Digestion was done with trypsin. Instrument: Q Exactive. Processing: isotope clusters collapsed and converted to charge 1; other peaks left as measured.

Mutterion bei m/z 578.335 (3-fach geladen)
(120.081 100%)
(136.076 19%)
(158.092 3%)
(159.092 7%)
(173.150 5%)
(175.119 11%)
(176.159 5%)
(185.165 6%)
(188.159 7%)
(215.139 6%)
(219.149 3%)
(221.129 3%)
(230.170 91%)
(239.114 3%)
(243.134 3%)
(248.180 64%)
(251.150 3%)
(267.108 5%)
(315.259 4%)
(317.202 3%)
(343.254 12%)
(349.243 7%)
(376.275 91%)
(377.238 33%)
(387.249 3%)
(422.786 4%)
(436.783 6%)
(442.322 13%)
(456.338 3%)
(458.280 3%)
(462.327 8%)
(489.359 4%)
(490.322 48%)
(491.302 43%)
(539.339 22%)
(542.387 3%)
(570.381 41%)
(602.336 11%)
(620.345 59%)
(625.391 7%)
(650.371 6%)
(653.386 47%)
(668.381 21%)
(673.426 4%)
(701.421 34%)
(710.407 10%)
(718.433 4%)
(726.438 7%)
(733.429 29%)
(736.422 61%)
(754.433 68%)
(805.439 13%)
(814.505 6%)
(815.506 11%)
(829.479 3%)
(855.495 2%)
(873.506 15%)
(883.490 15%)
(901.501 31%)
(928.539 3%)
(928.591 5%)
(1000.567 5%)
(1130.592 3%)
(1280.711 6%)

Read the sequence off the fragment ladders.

The precursor ion at m/z 578.335 carries charge 3+, so its neutral mass is 1731.983 Da.

Start at 19.018 (water plus a proton) and follow the y series from the C-terminus:
y1 376.275: +357.257 = K(+229.16)
y2 491.302: +115.027 = D
y3 620.345: +129.043 = E
y4 733.429: +113.084 = L/I
From the last y ion up to MH+: 999.56 = an unresolved gap

b series, read from the N-terminus, beginning at a proton (1.007):
b1 377.238: +376.231 = F with the terminal +229.16
b2 490.322: +113.084 = L/I
b3 653.386: +163.064 = Y
b4 754.433: +101.047 = T
b5 901.501: +147.068 = F
b6 1000.567: +99.066 = V

Sequence matched: [TMT6plex]-FLYTFVIEDK[TMT6plex] (theoretical mass 1731.985 Da). The ladders do not distinguish L from I.

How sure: firm
Peak identities: 120.081 = imm(F), 136.076 = imm(Y), 215.139 = internal IE-CO, 230.170 = cleaved tag, 243.134 = internal IE, 349.243 = a1, 376.275 = y1, 377.238 = b1, 462.327 = a2, 490.322 = b2, 491.302 = y2, 602.336 = y3-H2O, 620.345 = y3, 625.391 = a3, 653.386 = b3, 726.438 = a4, 733.429 = y4, 736.422 = b4-H2O, 754.433 = b4, 873.506 = a5, 883.490 = b5-H2O, 901.501 = b5, 1000.567 = b6